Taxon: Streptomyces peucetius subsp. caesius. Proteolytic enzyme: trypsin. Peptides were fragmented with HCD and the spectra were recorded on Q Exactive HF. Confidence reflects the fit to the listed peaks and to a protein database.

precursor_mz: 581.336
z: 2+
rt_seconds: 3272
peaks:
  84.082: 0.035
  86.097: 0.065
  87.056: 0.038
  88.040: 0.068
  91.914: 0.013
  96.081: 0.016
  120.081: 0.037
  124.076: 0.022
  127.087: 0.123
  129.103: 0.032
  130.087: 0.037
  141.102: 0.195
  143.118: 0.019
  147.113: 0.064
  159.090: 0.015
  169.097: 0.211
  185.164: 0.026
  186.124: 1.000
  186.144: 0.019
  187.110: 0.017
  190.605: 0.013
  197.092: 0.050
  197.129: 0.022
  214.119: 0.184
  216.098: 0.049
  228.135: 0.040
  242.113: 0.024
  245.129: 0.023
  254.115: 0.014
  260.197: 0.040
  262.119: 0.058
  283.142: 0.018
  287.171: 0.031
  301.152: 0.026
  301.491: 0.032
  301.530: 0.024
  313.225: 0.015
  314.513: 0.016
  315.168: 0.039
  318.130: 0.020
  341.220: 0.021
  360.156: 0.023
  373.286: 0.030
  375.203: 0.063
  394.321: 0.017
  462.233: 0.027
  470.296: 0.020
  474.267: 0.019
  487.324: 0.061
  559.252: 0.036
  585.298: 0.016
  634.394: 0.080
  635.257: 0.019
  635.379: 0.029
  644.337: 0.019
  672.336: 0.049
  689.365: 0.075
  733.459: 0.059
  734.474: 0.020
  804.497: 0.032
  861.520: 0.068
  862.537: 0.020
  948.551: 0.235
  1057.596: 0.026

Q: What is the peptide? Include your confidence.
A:
1) NVSGAVFNLIK (0.99)

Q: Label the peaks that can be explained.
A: 186.124 [a2], 948.551 [y9], 214.119 [b2], 634.394 [y5], 861.520 [y8], 86.097 [imm(L/I)], 147.113 [y1], 375.203 [int. FNL], 487.324 [y4], 733.459 [y6], 262.119 [int. FN], 197.092 [b2-17], 216.098 [int. SGA], 260.197 [y2], 228.135 [int. NL], 315.168 [int. VSGA], 87.056 [a1], 130.087 [y1-17], 120.081 [imm(F)], 84.082 [imm(K-17)], 129.103 [y1-18], 804.497 [y7], 301.152 [b3], 341.220 [int. NLI], 470.296 [y4-17], 283.142 [b3-18]